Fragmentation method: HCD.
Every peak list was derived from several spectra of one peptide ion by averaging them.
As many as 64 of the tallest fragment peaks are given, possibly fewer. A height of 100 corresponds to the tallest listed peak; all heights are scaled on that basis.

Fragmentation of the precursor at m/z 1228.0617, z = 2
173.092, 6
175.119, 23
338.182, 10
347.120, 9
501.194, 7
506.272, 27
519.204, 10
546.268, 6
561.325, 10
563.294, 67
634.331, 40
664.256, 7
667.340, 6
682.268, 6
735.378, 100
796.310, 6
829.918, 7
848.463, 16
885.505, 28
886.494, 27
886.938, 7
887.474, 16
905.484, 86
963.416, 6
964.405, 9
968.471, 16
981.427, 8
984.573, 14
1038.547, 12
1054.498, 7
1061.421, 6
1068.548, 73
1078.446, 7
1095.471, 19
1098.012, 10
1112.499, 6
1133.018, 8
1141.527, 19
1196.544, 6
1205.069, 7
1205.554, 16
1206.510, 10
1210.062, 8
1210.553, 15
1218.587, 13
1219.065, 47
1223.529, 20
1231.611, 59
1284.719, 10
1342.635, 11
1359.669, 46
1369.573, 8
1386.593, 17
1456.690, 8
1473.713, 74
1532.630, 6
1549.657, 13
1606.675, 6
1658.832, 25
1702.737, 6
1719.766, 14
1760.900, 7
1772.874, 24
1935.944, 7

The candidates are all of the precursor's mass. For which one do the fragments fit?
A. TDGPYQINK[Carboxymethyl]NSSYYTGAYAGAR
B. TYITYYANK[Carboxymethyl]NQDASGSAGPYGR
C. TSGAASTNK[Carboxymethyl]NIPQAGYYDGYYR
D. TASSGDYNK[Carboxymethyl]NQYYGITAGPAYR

D
Ion matches (b and y): 1 for A, 2 for B, 3 for C and 16 for D.

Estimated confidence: 99%
Peaks accounted for: y1 175.119; y2 338.182; y4 506.272; y5 563.294; y6 634.331; y7 735.378; y8 848.463; y9 905.484; y10 1068.548; y11 1231.611; y12 1359.669; y13 1473.713; b2 173.092; b6 519.204; b7 682.268; b8 796.310; y5-NH3 546.268; y9-H2O 887.474; y12-NH3 1342.635; y13-NH3 1456.690; y20-H2O++ 1133.018; b6-H2O 501.194; b7-H2O 664.256; b9-H2O 964.405; b10-H2O 1078.446; b11-H2O 1206.510; b12-H2O 1369.573; b13-H2O 1532.630; b15-H2O 1702.737; prec-H2O++ 1219.065; int. SSGD 347.120